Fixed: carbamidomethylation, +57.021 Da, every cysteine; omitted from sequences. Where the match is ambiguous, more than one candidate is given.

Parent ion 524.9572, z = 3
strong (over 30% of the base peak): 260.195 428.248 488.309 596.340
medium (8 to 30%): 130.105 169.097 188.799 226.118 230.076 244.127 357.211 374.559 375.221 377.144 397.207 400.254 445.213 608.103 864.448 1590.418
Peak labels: 169.097 [int PA], 230.076 [int DN], 244.127 [int DK], 260.195 [y2], 357.211 [y3-H2O], 375.221 [y3], 377.144 [int DNF], 397.207 [int EGIP], 400.254 [a4], 428.248 [b4], 488.309 [y4], 596.340 [b6], 864.448 [y7]
Hits:
  KEGIPALDNFLDKL - 0.90
Theoretical neutral mass: 1571.8559 Da; Error: -3.9 ppm; Explained intensity: 85%; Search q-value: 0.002

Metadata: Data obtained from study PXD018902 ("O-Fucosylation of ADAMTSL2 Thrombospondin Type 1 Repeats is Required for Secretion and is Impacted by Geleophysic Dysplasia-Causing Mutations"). The sample derives from Mus musculus. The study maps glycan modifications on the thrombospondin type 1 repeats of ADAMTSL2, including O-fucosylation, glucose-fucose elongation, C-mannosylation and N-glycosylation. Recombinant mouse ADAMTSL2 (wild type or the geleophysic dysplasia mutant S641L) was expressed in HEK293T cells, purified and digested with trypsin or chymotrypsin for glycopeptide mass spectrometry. Sample conditions: strain: HEK293T (expression host); material: purified recombinant ADAMTSL2-Myc-6xHis protein. The protease here was chymotrypsin. Run on Q Exactive, fragmented with HCD.